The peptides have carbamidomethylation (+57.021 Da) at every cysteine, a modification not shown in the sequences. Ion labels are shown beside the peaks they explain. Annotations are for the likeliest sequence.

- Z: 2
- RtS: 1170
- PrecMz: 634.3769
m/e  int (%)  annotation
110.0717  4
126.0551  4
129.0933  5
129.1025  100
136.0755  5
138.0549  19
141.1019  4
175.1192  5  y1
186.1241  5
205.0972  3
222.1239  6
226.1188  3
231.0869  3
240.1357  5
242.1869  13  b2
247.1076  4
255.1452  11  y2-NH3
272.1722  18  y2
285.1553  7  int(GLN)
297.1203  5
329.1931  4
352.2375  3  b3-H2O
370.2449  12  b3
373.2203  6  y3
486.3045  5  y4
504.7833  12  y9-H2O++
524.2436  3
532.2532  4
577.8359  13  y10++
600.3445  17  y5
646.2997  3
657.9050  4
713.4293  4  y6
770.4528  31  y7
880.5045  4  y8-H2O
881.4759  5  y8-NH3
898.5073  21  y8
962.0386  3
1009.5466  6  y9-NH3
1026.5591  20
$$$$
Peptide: IKQQGLNITPR (99%)
Mods: none
Chemical formula: C55H98N18O16
Precursor error: -1.2 ppm
Explained intensity: 47%
Bond coverage: 10 of 10
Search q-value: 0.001
Order not fixed by the main ion series: none

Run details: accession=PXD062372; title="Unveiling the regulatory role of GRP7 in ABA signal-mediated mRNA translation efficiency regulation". Sample organism: Arabidopsis thaliana. Anti-FLAG immunoprecipitation from three-day-old seedlings; elution in SDS buffer, Coomassie gel, in-gel DTT reduction, iodoacetamide alkylation, trypsin digestion, acetonitrile peptide extraction; nanoLC-MS/MS on Q Exactive. Conditions of this sample: material: seedlings, 3 days old; strain: Col-0; genotype: wild type (no FLAG tag); extract: anti-FLAG immunoprecipitate; method: in-gel digest, nanoLC-MS/MS Q Exactive. The proteins were cleaved with trypsin. Fragmented using HCD.